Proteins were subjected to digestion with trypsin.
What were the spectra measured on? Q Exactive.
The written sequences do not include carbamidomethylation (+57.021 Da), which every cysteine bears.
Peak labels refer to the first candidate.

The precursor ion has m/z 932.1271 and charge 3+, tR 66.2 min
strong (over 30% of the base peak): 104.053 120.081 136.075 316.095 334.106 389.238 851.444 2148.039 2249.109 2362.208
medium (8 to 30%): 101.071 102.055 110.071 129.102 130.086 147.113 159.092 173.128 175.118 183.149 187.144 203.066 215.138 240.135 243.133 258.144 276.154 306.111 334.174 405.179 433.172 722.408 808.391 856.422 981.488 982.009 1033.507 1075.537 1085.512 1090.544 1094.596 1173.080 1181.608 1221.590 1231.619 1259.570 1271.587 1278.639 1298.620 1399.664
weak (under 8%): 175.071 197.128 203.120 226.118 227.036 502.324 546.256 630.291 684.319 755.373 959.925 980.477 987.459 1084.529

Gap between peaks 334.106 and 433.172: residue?
The interval measures 99.066 and matches valine (V), residue mass 99.068.

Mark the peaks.
147.113	y1
276.154	y2
389.238	y3
502.324	y4
722.408	y6
851.444	y7
1278.639	y12
981.488	y18^2
2148.039	y19
2249.109	y20
2362.208	y21
1181.608	y21^2
203.066	b2
334.106	b3
433.172	b4
546.256	b5
1090.544	b9
129.102	y1-18
130.086	y1-17
258.144	y2-18
1173.080	y21-17^2
316.095	b3-18
175.071	a2
306.111	a3
405.179	a4
187.144	int. LT-28
197.128	int. PV
215.138	int. LT
243.133	int. EI
334.174	int. GYI
102.055	imm E
104.053	imm M
136.075	imm Y
159.092	imm W

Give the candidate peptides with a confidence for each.
DSMVLTWTRPVDDGGAEIEGYILEK, high

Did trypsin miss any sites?
No missed cleavages.

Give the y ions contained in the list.
y1, y2, y3, y4, y6, y7, y12, y18, y19, y20 and y21.

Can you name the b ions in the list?
b2, b3, b4, b5 and b9.

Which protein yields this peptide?
Titin (Ttn, A2ASS6), residues 26705 to 26729.